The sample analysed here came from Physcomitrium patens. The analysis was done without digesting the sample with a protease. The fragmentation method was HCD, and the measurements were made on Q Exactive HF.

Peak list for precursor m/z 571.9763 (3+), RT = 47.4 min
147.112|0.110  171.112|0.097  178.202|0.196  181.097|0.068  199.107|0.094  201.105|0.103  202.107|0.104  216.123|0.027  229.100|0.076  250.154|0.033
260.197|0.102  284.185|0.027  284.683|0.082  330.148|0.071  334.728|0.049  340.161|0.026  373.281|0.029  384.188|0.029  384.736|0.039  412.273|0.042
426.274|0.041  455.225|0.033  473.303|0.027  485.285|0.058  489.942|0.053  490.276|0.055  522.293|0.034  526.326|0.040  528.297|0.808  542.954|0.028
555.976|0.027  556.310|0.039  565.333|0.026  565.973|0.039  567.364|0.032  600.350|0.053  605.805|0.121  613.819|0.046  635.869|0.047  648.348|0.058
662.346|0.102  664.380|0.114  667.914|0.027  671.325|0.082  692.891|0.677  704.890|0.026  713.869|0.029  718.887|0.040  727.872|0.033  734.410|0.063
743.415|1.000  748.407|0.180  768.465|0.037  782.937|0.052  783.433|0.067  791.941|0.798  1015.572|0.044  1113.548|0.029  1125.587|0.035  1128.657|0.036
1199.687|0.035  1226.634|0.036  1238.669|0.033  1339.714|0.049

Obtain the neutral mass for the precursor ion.
1712.907 Da, found by subtracting 1.00728 from the m/z and multiplying the difference by 3.

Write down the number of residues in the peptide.
17 amino acid residues.

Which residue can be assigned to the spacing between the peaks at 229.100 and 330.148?
With a residue mass of 101.048, threonine (T) matches the gap of 101.048.

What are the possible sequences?
MPTGGAAIMRSGPNLLK
Probability: 99%

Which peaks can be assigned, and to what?
147.112  y1
171.112  int PT-CO
181.097  int PT-H2O
199.107  int PT
201.105  a2
229.100  b2
260.197  y2
330.148  b3
373.281  y3
384.188  int PTGGA
455.225  int PTGGAA
528.297  y16+++
565.973  parent-H2O+++
600.350  y11++
635.869  y12++
664.380  y13++
671.325  b14++
692.891  y14++
727.872  b15++
734.410  y15-H2O++
743.415  y15++
782.937  y16-H2O++
783.433  y16-NH3++
791.941  y16++
1015.572  y9
1128.657  y10
1199.687  y11